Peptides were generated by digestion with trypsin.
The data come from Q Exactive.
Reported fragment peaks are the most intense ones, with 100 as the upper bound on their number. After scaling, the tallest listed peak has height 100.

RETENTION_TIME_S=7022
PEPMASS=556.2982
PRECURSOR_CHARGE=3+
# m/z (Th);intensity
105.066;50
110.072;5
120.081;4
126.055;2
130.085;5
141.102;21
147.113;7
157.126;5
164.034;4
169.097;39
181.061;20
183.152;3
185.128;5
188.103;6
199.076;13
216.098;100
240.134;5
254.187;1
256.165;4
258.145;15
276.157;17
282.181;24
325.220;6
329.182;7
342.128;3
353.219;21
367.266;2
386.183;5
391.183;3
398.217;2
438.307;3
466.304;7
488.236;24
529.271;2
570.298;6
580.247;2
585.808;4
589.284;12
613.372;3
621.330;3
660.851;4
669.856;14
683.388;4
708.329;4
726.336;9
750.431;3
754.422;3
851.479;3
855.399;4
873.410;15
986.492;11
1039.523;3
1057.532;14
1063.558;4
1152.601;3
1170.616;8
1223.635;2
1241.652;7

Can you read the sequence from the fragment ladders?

The neutral mass of the precursor (m/z 556.2982, 3+) is 1665.873 Da.

y series, reading in from the C-terminus, initial value water plus a proton (19.018):
y1 147.113: +128.095 = K
y2 276.157: +129.044 = E
y3 391.183: +115.026 = D
y4 488.236: +97.053 = P
y5 589.284: +101.048 = T
y6 726.336: +137.052 = H
y7 873.410: +147.074 = F
y8 986.492: +113.082 = L/I
y9 1057.532: +71.040 = A
y10 1170.616: +113.084 = L/I
y11 1241.652: +71.036 = A
Spacing between the final y ion and MH+: 425.23 = a stretch of undetermined residues

b series read N-terminus first; origin at a proton (1.007):
b2 216.098: +215.091 = a gap that may be N + T, or Q + S (this step gives no order)
b3 329.182: +113.084 = L/I

Joining the ladders at b 329.182 and y 1241.652: 97.05 = P

Reading, N- to C-terminus: [gap 215.091]LPALALFHTPDEK (unresolved stretches are given as masses). Leu and Ile weigh the same, so both are written L.

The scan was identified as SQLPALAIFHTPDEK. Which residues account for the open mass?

Gap 215.091 -> SQ (215.091)
The peptide's calculated mass is 1665.873 Da.

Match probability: 0.99
What each peak is: 110.072 H immonium | 120.081 F immonium | 130.085 y(1)-NH3 | 141.102 internal PA-CO | 147.113 y(1) | 169.097 internal PA | 185.128 internal AL | 188.103 a(2) | 216.098 b(2) | 256.165 internal ALA | 258.145 y(2)-H2O | 276.157 y(2) | 282.181 internal LPA | 329.182 b(3) | 342.128 internal PDE | 353.219 internal PALA | 386.183 internal FHT | 391.183 y(3) | 398.217 internal IFH | 466.304 internal PALAI | 488.236 y(4) | 529.271 y(9)^2+ | 585.808 y(10)^2+ | 589.284 y(5) | 613.372 internal PALAIF | 621.330 y(11)^2+ | 660.851 y(12)-H2O^2+ | 669.856 y(12)^2+ | 708.329 y(6)-H2O | 726.336 y(6) | 855.399 y(7)-H2O | 873.410 y(7) | 986.492 y(8) | 1039.523 y(9)-H2O | 1057.532 y(9) | 1152.601 y(10)-H2O | 1170.616 y(10) | 1223.635 y(11)-H2O | 1241.652 y(11)